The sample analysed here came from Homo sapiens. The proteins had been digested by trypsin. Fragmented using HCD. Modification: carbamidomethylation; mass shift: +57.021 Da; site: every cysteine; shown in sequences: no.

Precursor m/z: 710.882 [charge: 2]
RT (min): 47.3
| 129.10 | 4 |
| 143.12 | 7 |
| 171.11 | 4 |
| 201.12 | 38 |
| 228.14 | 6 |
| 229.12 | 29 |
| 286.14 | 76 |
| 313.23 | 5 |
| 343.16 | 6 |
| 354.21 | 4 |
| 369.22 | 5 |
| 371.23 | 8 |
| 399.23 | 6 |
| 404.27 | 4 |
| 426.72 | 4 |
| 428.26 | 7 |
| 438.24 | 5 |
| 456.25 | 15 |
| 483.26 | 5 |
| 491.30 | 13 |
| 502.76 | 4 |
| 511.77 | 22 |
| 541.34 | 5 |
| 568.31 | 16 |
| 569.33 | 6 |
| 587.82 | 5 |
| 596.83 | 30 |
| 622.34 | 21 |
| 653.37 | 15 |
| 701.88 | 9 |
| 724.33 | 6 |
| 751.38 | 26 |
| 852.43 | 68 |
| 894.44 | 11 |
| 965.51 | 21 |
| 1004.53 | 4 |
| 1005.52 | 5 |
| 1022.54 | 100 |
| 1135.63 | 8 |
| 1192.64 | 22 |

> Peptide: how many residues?
Residue count: 13.

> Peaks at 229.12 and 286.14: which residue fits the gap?
Between the peaks lies a gap of 57.02, matching glycine (G), for which the residue mass is 57.02.

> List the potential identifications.
DLGLGLTEMSTRK (secure, 99%)

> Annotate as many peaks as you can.
129.10 [y1-H2O], 143.12 [internal LG-CO], 171.11 [internal LG], 201.12 [a2], 228.14 [internal GLG], 229.12 [b2], 286.14 [b3], 371.23 [a4], 399.23 [b4], 404.27 [y3], 426.72 [y7^2], 428.26 [a5], 438.24 [b5-H2O], 456.25 [b5], 483.26 [y8^2], 491.30 [y4], 502.76 [y9-H2O^2], 511.77 [y9^2], 541.34 [a6], 568.31 [y10^2], 569.33 [b6], 587.82 [y11-H2O^2], 596.83 [y11^2], 622.34 [y5], 653.37 [y12^2], 701.88 [prec-H2O^2], 751.38 [y6], 852.43 [y7], 965.51 [y8], 1004.53 [y9-H2O], 1005.52 [y9-NH3], 1022.54 [y9], 1135.63 [y10], 1192.64 [y11]

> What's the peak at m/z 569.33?
The peak at m/z 569.33 is assigned to b6, which represents the first 6 residues (DLGLGL), charge 1+.

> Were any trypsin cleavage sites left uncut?
No cut occurred after R12, so the count is 1.

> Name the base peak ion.
Ion y9 is the peak at m/z 1022.54: the last 9 residues (GLTEMSTRK), charge 1+.